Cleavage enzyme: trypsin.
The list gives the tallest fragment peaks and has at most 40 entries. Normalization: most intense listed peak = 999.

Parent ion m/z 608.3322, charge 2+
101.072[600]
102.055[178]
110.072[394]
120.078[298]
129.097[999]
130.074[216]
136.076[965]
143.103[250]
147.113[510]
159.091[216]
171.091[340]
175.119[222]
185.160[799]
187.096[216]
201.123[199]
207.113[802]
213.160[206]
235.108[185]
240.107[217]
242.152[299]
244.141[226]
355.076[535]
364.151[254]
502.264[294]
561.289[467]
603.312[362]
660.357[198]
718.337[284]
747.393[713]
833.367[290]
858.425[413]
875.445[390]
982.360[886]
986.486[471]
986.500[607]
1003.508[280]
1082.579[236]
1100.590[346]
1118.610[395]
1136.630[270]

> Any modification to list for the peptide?
Negative.

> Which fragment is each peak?
147.11 y1, 561.29 y5, 660.36 y6, 747.39 y7, 875.45 y8, 1003.51 y9, 213.16 b2, 858.43 y8-NH3, 986.49 y9-NH3, 101.07 immonium Q, 102.06 immonium E

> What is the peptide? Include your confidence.
VLQQSVADVEK (high, 99%)

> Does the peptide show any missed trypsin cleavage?
Zero.

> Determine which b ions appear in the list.
b2.

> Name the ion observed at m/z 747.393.
The signal at m/z 747.393 is annotated y7: the last 7 residues (SVADVEK), charge 1+.

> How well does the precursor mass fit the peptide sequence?
The calculated m/z comes out at 608.3326, for an error of -0.7 ppm.